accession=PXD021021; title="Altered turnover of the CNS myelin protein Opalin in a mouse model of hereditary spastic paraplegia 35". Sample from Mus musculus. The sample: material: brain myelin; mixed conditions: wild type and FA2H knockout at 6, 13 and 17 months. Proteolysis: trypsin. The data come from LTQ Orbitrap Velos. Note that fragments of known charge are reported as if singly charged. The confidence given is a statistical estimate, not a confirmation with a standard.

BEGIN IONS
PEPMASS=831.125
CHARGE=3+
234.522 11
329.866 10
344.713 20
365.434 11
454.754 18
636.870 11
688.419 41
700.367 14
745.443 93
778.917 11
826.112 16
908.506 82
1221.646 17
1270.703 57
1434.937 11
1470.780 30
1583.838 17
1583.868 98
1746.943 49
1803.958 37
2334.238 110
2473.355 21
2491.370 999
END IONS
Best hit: (+229.16)-VFLRPSPEDEAIYGPNTK(+229.16) - highly likely, 90%
PTMs: a TMT 6/10/11-plex tag on the N-terminus and a TMT 6/10/11-plex tag on K18 | Intensity explained: 86% | Cleavages seen: 6 of 17 | Protein: Tight junction protein 2 (Tjp2, Q9Z0U1) | Protein positions: 474-491 | Organism: Mus musculus | Observed mass: 2490.353 Da | Order not shown by the fragments: V1-D9, P15-K18
Peak assignments: 688.42 (y(4)) | 344.71 (y(4)(2+)) | 745.44 (y(5)) | 908.51 (y(6)) | 454.75 (y(6)(2+)) | 1270.70 (b(9)) | 700.37 (b(10)(2+)) | 1470.78 (b(11)) | 1583.87 (b(12)) | 1746.94 (b(13)) | 1803.96 (b(14)) | 2491.37 (p)